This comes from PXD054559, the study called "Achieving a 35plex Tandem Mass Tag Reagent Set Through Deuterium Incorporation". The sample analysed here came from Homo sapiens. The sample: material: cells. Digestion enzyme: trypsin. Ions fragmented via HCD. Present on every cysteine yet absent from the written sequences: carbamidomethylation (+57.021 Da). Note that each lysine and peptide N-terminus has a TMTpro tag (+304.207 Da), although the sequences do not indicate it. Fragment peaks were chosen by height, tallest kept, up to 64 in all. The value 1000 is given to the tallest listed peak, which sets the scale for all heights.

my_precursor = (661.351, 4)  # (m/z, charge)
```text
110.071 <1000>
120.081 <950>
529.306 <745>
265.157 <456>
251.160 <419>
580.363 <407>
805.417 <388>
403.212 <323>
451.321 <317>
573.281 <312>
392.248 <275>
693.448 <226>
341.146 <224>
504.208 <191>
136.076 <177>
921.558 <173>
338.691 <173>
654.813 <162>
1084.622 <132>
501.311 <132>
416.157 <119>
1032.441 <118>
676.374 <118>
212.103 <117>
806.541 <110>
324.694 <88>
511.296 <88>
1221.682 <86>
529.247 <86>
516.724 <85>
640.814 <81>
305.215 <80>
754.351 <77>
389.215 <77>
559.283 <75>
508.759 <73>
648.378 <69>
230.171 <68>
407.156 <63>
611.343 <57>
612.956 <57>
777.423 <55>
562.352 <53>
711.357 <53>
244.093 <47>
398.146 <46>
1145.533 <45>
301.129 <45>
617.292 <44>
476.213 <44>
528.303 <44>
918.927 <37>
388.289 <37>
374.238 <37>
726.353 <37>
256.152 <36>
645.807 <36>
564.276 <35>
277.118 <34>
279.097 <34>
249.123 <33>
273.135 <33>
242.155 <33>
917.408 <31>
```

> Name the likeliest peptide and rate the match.
SHFEPNEYIHYDLLEK
Probability correct: 99%
Competing matches: none

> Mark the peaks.
H immonium 110.071, F immonium 120.081, Y immonium 136.076, internal-PN 212.103, internal-NE 244.093, internal-FE-CO 249.123, b2-H2O^2 256.152, b2^2 265.157, internal-HY-CO 273.135, internal-FE 277.118, internal-YD 279.097, internal-HY 301.129, whole tag 305.215, b3^2 338.691, internal-EPN 341.146, b1 392.248, b4^2 403.212, internal-NEY 407.156, internal-HYD 416.157, y1 451.321, a2 501.311, internal-PNEY 504.208, b6^2 508.759, b2-H2O 511.296, b2 529.306, y2-H2O 562.352, b7-H2O^2 564.276, b7^2 573.281, y2 580.363, y7^2 611.343, b12^3 612.956, internal-PNEYI 617.292, b8-H2O^2 645.807, a3 648.378, b8^2 654.813, b3 676.374, y3 693.448, b9^2 711.357, internal-PNEYIH 754.351, a4 777.423, b4 805.417, b12^2 918.927, y5 921.558, y6 1084.622, y7 1221.682

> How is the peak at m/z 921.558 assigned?
m/z 921.558 corresponds to y5, i.e. the last 5 residues (DLLEK), charge 1+.

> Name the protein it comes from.
Aconitate hydratase, mitochondrial (ACO2, Q99798), residues 35 to 50.

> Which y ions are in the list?
y1, y2, y3, y5, y6 and y7.